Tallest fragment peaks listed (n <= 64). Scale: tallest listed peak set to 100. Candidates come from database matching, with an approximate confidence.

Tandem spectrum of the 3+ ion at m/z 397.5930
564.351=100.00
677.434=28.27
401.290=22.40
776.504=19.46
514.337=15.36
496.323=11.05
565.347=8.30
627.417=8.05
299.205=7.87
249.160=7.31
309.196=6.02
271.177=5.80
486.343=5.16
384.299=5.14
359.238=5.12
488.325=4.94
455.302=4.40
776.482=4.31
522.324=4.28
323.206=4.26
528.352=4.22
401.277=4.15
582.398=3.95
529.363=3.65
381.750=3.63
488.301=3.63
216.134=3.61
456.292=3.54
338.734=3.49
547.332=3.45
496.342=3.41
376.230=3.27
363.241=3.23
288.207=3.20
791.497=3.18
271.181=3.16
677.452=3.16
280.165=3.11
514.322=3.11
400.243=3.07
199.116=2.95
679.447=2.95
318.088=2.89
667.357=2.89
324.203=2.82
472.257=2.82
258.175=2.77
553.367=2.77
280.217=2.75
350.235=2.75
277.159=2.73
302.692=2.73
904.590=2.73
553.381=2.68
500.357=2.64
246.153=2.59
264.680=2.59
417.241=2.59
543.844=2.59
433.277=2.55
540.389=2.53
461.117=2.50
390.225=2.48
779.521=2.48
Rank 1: SKAKVIYLIR - very strong
Share of listed intensity explained: 59%; Cleavages seen: 7 of 9; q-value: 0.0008; Residues the ladder does not order: S1-K2, I9-R10
Assignments: 216.134 [b2] | 249.160 [b5-NH3++] | 271.177 [y2-NH3] | 288.207 [y2] | 401.290 [y3] | 486.343 [a5] | 488.325 [y8++] | 496.323 [b5-H2O] | 514.337 [b5] | 547.332 [y4-NH3] | 564.351 [y4] | 627.417 [b6] | 677.434 [y5] | 776.504 [y6] | 904.590 [y7]

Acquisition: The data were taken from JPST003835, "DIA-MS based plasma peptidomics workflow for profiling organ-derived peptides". organism=Mus musculus. The sample: material: liver; extract: endogenous peptide extract. Protease: none. Source instrument: timsTOF HT.